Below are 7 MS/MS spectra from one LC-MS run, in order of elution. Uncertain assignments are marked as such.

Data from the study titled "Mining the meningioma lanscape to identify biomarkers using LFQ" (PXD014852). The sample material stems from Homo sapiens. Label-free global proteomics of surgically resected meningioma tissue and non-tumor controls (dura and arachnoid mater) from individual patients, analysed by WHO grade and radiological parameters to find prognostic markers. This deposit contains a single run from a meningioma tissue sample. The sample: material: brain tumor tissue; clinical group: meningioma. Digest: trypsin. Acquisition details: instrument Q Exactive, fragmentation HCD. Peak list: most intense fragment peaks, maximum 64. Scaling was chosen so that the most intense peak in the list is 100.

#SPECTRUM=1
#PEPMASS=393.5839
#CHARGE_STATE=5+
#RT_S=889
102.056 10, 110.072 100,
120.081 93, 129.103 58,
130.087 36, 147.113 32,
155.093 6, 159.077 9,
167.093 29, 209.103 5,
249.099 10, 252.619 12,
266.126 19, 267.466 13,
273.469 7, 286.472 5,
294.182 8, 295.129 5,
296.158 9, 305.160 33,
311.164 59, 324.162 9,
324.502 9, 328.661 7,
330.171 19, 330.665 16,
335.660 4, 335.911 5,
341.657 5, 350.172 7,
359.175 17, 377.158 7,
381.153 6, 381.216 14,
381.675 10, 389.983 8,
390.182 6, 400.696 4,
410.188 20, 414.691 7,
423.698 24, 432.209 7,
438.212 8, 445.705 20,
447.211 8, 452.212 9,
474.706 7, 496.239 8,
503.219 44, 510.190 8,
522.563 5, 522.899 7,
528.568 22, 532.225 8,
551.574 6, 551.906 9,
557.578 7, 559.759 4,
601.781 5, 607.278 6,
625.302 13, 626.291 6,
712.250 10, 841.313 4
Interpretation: HQEHKGEIDAH[Carbamidomethyl]EDSFK (0.65)
Marked peaks:
147.113  y1
294.182  y2
381.216  y3
496.239  y4
410.188  y6^2+
445.705  y7^2+
503.219  y8^2+
559.759  y9^2+
266.126  b2
532.225  b4
330.665  b5^2+
359.175  b6^2+
423.698  b7^2+
447.211  b11^3+
528.568  b13^3+
557.578  b14^3+
129.103  y1-H2O
130.087  y1-NH3
607.278  y5-H2O
249.099  b2-NH3
377.158  b3-H2O
350.172  b6-H2O^2+
414.691  b7-H2O^2+
389.983  parent-H2O^5+
390.182  parent-NH3^5+
381.153  internal DAH[Carbamidomethyl]
102.056  immonium E
110.072  immonium H
120.081  immonium F

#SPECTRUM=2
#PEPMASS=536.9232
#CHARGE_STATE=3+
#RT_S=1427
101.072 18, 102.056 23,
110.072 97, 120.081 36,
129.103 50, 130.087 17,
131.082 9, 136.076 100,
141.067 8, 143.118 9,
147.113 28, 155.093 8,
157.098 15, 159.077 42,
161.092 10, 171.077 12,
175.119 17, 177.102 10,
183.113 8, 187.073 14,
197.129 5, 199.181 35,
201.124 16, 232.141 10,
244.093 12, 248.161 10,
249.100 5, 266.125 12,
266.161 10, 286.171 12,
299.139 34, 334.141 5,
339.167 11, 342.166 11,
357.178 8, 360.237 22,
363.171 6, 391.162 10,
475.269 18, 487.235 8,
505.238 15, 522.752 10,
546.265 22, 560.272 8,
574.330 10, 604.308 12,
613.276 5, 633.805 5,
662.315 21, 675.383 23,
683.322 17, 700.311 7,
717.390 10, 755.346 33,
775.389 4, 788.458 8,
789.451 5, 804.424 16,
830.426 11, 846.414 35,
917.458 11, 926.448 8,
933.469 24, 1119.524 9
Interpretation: VGEGFE[Carbamidomethyl]EETVDGRK (0.75)
Marked peaks:
147.113  y1
360.237  y3
475.269  y4
574.330  y5
675.383  y6
804.424  y7
933.469  y8
1119.524  y9
560.272  y9^2+
633.805  y10^2+
662.315  y11^2+
755.346  y13^2+
157.098  b2
130.087  y1-NH3
129.103  a2
244.093  internal GEG
334.141  internal EGF
391.162  internal GFE[Carbamidomethyl]
102.056  immonium E
120.081  immonium F

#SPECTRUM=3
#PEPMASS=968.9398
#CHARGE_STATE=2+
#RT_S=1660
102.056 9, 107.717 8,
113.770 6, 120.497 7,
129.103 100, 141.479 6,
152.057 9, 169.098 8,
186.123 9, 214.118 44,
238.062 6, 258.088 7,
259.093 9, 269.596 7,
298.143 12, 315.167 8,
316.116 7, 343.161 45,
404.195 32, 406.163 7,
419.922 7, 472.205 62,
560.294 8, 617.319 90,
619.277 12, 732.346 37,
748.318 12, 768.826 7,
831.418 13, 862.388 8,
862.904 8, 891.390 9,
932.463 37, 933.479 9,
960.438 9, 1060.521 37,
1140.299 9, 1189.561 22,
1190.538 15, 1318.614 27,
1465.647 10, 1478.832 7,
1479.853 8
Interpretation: [Carbamidomethyl]-VGEEFEEQTVDGRPC[Carbamidomethyl]K (0.75)
Marked peaks:
404.195  y3
560.294  y4
617.319  y5
732.346  y6
831.418  y7
932.463  y8
1060.521  y9
1189.561  y10
1318.614  y11
862.388  y14^2+
214.118  b2
343.161  b3
472.205  b4
619.277  b5
748.318  b6
129.103  a1
186.123  a2
315.167  a3
960.438  parent-NH3^2+
259.093  internal EE
316.116  internal GEE
406.163  internal EEF
102.056  immonium E

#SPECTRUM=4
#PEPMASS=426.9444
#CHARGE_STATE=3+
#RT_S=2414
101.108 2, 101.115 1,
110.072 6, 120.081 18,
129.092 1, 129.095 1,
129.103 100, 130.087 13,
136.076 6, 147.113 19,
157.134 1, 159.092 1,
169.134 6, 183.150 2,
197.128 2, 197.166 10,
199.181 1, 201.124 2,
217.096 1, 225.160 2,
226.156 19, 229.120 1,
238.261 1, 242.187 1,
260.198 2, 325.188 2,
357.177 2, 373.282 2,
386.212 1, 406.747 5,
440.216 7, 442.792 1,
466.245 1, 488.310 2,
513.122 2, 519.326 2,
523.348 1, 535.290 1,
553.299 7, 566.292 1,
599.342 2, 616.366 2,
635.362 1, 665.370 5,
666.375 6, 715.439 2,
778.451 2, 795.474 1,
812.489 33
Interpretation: KLPKPVQDLIK (0.99)
Chemical formula: C60H107N15O15
Theoretical neutral mass: 1277.8071 Da
Bond coverage: 8 of 10
Specificity: one end was not made by the enzyme
Marked peaks:
147.113  y1
260.198  y2
373.282  y3
488.310  y4
616.366  y5
715.439  y6
812.489  y7
406.747  y7^2+
519.326  y9^2+
242.187  b2
129.103  y1-H2O
130.087  y1-NH3
599.342  y5-NH3
795.474  y7-NH3
225.160  b2-NH3
101.108  a1
325.188  internal PVQ
357.177  internal QDL
440.216  internal PVQD
553.299  internal PVQDL

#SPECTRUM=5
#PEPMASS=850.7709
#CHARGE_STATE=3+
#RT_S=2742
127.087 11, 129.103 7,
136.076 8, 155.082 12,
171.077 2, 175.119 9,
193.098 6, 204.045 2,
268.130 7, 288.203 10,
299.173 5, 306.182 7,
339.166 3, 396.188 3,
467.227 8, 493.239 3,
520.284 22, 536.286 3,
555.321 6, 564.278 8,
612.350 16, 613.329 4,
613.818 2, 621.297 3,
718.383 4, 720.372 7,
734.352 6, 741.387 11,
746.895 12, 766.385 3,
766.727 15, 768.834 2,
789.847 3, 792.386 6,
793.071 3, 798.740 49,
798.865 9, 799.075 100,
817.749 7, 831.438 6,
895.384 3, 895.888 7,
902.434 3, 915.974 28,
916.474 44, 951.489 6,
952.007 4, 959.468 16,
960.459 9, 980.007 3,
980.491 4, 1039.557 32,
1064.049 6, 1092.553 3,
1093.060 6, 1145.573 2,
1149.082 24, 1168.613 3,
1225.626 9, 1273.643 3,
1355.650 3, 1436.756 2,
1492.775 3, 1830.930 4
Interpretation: VGPP[Oxidation]GPAGAP[Oxidation]GPAGPLGEP[Oxidation]GKEGPP[Oxidation]GLR (0.65)
Marked peaks:
175.119  y1
288.203  y2
555.321  y5
612.350  y6
741.387  y7
1039.557  y10
520.284  y10^2+
1168.613  y11
1225.626  y12
718.383  y14^2+
1492.775  y15
746.895  y15^2+
1830.930  y19
915.974  y19^2+
951.489  y20^2+
980.007  y21^2+
1064.049  y23^2+
1092.553  y24^2+
1149.082  y25^2+
798.740  y26^3+
817.749  y27^3+
720.372  b9
129.103  a2
268.130  internal GPP[Oxidation]
299.173  internal P[Oxidation]GK
339.166  internal P[Oxidation]GPA
396.188  internal P[Oxidation]GPAG
467.227  internal P[Oxidation]GPAGA
493.239  internal PP[Oxidation]GPAG
799.075  y26^3+ M+1
916.474  y19^2+ M+1
1093.060  y24^2+ M+1

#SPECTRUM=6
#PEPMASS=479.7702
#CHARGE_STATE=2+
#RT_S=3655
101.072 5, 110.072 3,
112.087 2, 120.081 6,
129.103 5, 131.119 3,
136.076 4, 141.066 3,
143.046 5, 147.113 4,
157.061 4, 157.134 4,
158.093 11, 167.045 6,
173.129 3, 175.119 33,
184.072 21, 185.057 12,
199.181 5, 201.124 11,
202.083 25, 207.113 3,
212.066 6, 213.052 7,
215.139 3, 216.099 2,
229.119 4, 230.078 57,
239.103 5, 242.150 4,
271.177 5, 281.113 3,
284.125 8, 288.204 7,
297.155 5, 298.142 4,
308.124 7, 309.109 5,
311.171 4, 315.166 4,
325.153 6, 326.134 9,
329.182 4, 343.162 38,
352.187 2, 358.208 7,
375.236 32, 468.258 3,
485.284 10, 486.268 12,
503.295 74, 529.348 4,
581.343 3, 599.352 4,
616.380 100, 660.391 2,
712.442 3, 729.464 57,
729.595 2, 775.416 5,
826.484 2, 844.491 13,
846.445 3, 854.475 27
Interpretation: NDLLQSLR (0.99)
Chemical formula: C40H71N13O14
Theoretical neutral mass: 957.5243 Da
Bond coverage: 7 of 7
Specificity: one end was not made by the enzyme
Marked peaks:
175.119  y1
288.204  y2
375.236  y3
503.295  y4
616.380  y5
729.464  y6
844.491  y7
230.078  b2
343.162  b3
158.093  y1-NH3
271.177  y2-NH3
358.208  y3-NH3
485.284  y4-H2O
486.268  y4-NH3
599.352  y5-NH3
712.442  y6-NH3
826.484  y7-H2O
212.066  b2-H2O
213.052  b2-NH3
325.153  b3-H2O
326.134  b3-NH3
202.083  a2
315.166  a3
173.129  internal SL-CO
201.124  internal SL
216.099  internal QS
229.119  internal DL
242.150  internal LQ
311.171  internal LQS-H2O
329.182  internal LQS
101.072  immonium Q
112.087  immonium R-NH3

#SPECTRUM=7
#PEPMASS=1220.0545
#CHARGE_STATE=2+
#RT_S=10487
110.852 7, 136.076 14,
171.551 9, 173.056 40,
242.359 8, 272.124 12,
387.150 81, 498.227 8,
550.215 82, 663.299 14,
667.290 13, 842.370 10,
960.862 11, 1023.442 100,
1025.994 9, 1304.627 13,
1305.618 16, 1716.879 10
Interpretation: [Carbamyl]-EVDYLETQNPALPC[Carbamidomethyl]VEFDEK (0.40)
Marked peaks:
667.290  y5
1023.442  y8
1304.627  y11
173.056  b1
272.124  b2
387.150  b3
550.215  b4
663.299  b5
136.076  immonium Y